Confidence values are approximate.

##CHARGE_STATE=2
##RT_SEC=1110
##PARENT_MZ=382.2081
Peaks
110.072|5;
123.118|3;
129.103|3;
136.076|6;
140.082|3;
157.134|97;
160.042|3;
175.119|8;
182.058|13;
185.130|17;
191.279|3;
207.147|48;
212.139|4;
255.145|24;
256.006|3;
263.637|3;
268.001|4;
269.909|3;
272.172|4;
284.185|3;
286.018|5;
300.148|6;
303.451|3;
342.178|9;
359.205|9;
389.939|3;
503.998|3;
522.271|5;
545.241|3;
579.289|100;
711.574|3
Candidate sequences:
1. ALGYSPR (confidence 0.99)
Chemical formula: C34H54N10O10
Monoisotopic mass: 762.4024 Da
Error: -1.0 ppm
Matched intensity: 68%
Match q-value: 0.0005
Order taken from the database: A1-L2
Annotation: 579.289 y5, 157.134 a2, 255.145 y2-17, 185.130 b2, 342.178 y3-17, 359.205 y3, 175.119 y1, 136.076 Y immonium, 522.271 y4, 272.172 y2

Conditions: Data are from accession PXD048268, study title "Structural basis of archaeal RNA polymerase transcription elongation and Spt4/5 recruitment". In terms of species, the sample is from Pyrococcus furiosus. Recorded for this sample: strain: HisOnly; material: His-tag affinity eluate from cell lysate; genotype: plasmid expressing 6xHis-tag only; treatment: pulldown bait: His-tag only (control); time: 12 hours growth; medium: half-strength SME with yeast extract, peptone, pyruvate; setting: 95 °C, anaerobic. The enzyme used for digestion was trypsin. What were the spectra measured on? Q Exactive HF.